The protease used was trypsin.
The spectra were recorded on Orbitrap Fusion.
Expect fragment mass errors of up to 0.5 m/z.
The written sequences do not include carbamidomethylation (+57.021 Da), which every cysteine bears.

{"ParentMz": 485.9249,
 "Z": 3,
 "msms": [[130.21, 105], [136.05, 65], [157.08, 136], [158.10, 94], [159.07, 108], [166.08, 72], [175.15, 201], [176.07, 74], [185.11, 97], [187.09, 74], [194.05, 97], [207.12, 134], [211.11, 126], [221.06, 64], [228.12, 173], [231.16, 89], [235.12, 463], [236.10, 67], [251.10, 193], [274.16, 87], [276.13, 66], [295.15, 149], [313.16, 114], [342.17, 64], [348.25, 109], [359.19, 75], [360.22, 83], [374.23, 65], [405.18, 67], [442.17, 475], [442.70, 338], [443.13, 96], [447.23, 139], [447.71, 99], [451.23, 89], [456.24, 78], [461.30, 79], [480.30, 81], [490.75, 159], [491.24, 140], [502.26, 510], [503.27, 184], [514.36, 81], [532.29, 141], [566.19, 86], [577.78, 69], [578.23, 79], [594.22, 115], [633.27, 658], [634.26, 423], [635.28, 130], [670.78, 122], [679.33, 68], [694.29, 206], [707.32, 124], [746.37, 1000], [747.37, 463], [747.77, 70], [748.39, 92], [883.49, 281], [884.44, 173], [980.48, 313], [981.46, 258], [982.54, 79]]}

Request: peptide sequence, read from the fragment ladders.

Neutral precursor mass: 1454.753 Da, from m/z 485.9249 at charge 3+.

y series (read from the C-terminus; start 19.018, water plus a proton):
y1 175.15: +156.13 = R
y2 274.16: +99.01 = V
y3 405.18: +131.02 = M
y4 502.26: +97.08 = P
y5 633.27: +131.01 = M
y6 746.37: +113.10 = L/I
y7 883.49: +137.12 = H
y8 980.48: +96.99 = P
Delta (MH+ - last y): 475.28 = an unassigned stretch

Reading, N- to C-terminus: [gap 475.28]PHLMPMVR (unresolved stretches are given as masses). L = Leu or Ile.

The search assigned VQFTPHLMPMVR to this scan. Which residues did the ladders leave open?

475.28: VQFT, 475.243 by calculation
Peptide mass: 1454.753 Da (calculated).

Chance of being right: 99%
Matched peaks: 175.15 y1, 274.16 y2, 405.18 y3, 502.26 y4, 633.27 y5, 746.37 y6, 883.49 y7, 442.17 y7++, 295.15 y7+++, 980.48 y8, 490.75 y8++, 679.33 y11++, 228.12 b2, 157.08 y1-H2O, 532.29 y9-H2O++, 211.11 b2-NH3, 503.27 y4 isotope, 747.37 y6 isotope, 884.44 y7 isotope